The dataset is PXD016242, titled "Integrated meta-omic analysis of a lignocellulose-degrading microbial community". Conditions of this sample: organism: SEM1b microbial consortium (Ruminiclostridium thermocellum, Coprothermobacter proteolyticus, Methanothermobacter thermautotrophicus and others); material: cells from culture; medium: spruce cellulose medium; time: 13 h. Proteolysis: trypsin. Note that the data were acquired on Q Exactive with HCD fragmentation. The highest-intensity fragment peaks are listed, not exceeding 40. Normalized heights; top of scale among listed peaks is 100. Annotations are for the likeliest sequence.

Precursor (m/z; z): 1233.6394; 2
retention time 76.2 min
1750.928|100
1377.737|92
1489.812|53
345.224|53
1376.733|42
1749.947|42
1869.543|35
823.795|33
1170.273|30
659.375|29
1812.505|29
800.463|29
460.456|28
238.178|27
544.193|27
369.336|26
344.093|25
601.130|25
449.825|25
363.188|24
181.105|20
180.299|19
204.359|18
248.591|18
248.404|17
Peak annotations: 345.224 = y3 +GIR | 800.463 = y8 | 1376.733 = y14 | 1489.812 = y15 +L | 1749.947 = y17 +PY
ID: TIDATTNPYLGFAAMVLAGVDGIR
Confidence in the match: low
Neutral mass: 2465.264 Da